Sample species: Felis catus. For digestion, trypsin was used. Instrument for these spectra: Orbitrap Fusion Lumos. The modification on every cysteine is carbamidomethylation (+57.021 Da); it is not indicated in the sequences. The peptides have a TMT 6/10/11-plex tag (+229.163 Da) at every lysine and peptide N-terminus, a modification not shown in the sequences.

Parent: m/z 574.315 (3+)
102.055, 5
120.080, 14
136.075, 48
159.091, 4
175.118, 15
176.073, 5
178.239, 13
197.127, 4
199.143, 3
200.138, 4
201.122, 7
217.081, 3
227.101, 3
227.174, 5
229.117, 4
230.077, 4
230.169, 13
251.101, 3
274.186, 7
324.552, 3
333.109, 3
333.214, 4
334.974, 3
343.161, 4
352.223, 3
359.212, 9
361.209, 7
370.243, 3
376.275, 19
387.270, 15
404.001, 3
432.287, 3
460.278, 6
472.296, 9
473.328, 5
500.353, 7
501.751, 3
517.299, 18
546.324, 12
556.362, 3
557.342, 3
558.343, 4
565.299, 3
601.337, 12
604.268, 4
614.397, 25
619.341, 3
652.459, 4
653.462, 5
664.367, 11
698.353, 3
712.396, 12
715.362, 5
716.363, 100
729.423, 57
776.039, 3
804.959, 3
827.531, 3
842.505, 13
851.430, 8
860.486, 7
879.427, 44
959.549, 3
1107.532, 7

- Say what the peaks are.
  102.055	imm(E)
136.075	imm(Y)
175.118	y1
201.122	internal ID-CO
227.174	internal LL
229.117	internal ID
230.077	internal DN
230.169	cleaved tag
274.186	y2
343.161	internal IDN
359.212	b1
370.243	y3-NH3
387.270	y3
472.296	b2
500.353	y4
601.337	b3
614.397	y5
698.353	b4-H2O
712.396	y6-NH3
716.363	b4
729.423	y6
842.505	y7
851.430	a5
879.427	b5
1107.532	b7

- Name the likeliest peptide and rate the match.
  #1 ELEDYIDNLLVR [99%]

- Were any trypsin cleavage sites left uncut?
  No missed cleavages.